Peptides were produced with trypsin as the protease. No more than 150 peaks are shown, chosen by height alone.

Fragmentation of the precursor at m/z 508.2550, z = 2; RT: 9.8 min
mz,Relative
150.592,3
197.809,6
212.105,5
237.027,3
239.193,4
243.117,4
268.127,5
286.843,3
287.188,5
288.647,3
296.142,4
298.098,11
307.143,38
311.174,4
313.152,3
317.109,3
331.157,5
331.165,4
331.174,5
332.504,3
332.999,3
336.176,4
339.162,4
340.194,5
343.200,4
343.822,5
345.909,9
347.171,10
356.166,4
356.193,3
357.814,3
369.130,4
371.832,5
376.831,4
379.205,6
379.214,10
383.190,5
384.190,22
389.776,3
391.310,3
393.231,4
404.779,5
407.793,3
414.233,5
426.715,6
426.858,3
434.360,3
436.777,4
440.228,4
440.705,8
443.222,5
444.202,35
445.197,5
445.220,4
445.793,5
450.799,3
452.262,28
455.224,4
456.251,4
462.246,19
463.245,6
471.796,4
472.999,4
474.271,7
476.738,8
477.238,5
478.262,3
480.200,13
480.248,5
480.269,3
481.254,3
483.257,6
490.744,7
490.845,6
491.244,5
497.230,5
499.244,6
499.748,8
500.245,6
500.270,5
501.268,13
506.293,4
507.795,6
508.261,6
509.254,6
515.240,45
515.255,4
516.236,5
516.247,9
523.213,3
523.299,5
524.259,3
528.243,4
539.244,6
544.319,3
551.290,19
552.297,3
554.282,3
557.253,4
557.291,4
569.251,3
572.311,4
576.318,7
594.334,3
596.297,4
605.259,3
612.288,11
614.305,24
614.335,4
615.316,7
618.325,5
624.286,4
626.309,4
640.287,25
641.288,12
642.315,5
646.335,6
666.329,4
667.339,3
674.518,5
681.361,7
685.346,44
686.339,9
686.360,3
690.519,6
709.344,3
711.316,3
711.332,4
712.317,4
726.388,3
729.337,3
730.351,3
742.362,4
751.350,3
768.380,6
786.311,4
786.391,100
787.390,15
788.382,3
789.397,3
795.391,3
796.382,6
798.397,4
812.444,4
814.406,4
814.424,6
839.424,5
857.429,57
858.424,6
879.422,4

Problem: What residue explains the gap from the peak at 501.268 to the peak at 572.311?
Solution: Observed difference: 71.043. Matching residue: alanine (A). Residue mass: 71.037.

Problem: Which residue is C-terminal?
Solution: Lysine [K].

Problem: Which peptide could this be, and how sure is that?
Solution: [+57.0215]-TATAVAHC[+57.0215]K
Conf.: 90%

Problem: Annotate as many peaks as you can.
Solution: 212.105 is b2-H2O, 298.098 is int HC[+57.0215], 307.143 is y2, 313.152 is b3-H2O, 331.165 is b3, 343.200 is int ATAV, 384.190 is b4-H2O, 444.202 is y3, 483.257 is b5-H2O, 497.230 is y4-H2O, 499.244 is parent-H2O++, 501.268 is b5, 515.240 is y4, 516.247 is y4 isotope, 572.311 is b6, 614.305 is y5, 685.346 is y6, 768.380 is y7-H2O, 786.391 is y7, 787.390 is y7 isotope, 839.424 is y8-H2O, 857.429 is y8

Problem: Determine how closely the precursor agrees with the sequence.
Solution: Referenced to the computed m/z of 508.2531, the error is +3.7 ppm.

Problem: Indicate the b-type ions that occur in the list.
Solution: b3, b5 and b6.

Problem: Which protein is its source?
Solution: Small ribosomal subunit protein uS9 (RPS16, P62249), residues 18 to 26.